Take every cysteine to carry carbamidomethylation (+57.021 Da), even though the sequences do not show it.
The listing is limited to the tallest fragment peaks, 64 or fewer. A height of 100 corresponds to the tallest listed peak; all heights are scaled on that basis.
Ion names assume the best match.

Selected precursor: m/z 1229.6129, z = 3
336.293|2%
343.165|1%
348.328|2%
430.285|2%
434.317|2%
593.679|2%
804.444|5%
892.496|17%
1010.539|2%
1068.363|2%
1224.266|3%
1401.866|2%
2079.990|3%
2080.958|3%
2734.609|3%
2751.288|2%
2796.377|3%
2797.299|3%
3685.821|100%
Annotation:
m/z 430.285: y3
m/z 892.496: y7
m/z 804.444: y14 2+
Putative IDs:
* RSSSCTAVAPSSTANLGPGYDVFGLALDALYDRVR (prob. 60%)
* another sequence or form (prob. 40%)

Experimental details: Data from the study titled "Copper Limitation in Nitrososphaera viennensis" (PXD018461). Source species: Nitrososphaera viennensis EN76. Conditions of this sample: strain: EN76; material: cells; treatment: copper limitation (TETA chelator); time: 13 days; extract: TRIzol protein extract. Enzyme used for proteolysis: trypsin. What were the spectra measured on? Q Exactive Plus. Where isotope peaks gave a fragment's charge, it was converted to its singly charged m/z.